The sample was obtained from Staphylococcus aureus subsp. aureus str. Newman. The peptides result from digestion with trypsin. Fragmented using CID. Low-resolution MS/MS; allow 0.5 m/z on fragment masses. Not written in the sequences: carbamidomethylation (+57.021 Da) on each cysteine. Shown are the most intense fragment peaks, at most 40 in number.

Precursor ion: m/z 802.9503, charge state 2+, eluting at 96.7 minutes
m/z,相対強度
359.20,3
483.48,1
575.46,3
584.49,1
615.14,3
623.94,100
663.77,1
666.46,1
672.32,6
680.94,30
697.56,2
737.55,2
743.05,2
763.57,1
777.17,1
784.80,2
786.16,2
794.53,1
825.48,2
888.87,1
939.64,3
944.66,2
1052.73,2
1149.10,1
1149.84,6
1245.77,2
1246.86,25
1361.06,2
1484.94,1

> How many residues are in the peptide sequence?
The peptide is 14 residues long.

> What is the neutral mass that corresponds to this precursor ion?
In daltons, 1603.886, from (m/z − 1.00728) × 2.

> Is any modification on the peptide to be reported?
Yes. Modification(s): a heavy SILAC label on K14.

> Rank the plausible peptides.
MLNPPLNQLTSQIK[Label:13C(6)15N(2)]
Confidence: 99%

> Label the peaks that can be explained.
b(3) (359.20); y(4) (483.48); y(10)++ (575.46); y(5) (584.49); y(11)-H2O++ (615.14); y(11)++ (623.94); b(6) (666.46); y(12)++ (680.94); y(6) (697.56); y(7) (825.48); y(8) (939.64); y(9) (1052.73); y(10) (1149.84); y(11) (1246.86)

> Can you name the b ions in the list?
b3 and b6.

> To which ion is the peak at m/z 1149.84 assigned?
The signal at m/z 1149.84 is annotated y(10): the last 10 residues (PLNQLTSQIK), charge 1+.

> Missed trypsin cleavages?
No missed sites.

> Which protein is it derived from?
DNA-directed RNA polymerase subunit omega (rpoZ, P66725), residues 1 to 14.